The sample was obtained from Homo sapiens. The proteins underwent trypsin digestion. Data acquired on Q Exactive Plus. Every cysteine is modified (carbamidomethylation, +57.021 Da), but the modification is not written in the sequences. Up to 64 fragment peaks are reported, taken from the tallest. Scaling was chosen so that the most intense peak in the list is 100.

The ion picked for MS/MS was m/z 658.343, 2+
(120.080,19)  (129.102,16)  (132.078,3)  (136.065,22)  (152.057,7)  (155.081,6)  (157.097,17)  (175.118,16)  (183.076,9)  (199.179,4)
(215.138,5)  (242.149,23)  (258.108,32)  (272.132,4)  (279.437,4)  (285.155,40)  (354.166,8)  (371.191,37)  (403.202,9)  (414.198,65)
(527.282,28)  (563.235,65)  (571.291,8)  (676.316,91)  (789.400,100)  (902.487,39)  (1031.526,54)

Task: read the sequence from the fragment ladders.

For precursor m/z 658.343 and charge 2+: neutral mass 1314.671 Da.

We read the y series from the C-terminus, starting from water plus a proton (19.018):
y1 175.118: +156.100 = R
y3 403.202: +228.084 = a gap that may be M + P, or N + N (this step gives no order)
y4 563.235: +160.033 = C(+57.02)
y5 676.316: +113.081 = L/I
y6 789.400: +113.084 = L/I
y7 902.487: +113.087 = L/I
y8 1031.526: +129.039 = E
Taking the last y ion from MH+ leaves 284.15 = a gap that may be Q + R (this step gives no order)

The b-ion series, read from the N-terminus, with a start of 1.007 (one proton):
b(n) 157.097: +156.090 = a gap that may be R, or G + V (this step gives no order)
b(n) 285.155: +128.058 = Q
b(n) 414.198: +129.043 = E
b(n) 527.282: +113.084 = L/I

From these steps alone: {156.090}QELLLC{228.084}R. I and L are not distinguished.

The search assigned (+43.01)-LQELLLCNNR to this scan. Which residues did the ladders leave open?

(+43.01)-L accounts for the 156.090 gap (calc. 156.090).
NN accounts for the 228.084 gap (calc. 228.086).
Its calculated mass is 1314.671 Da, and the precursor gives 1314.671.

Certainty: 90%
Assigned peaks: 175.118 y1 | 403.202 y3 | 563.235 y4 | 676.316 y5 | 789.400 y6 | 902.487 y7 | 1031.526 y8 | 157.097 b1 | 285.155 b2 | 414.198 b3 | 527.282 b4 | 272.132 y2-NH3 | 571.291 y9-H2O²⁺ | 129.102 a1 | 258.108 int. QE | 371.191 int. QEL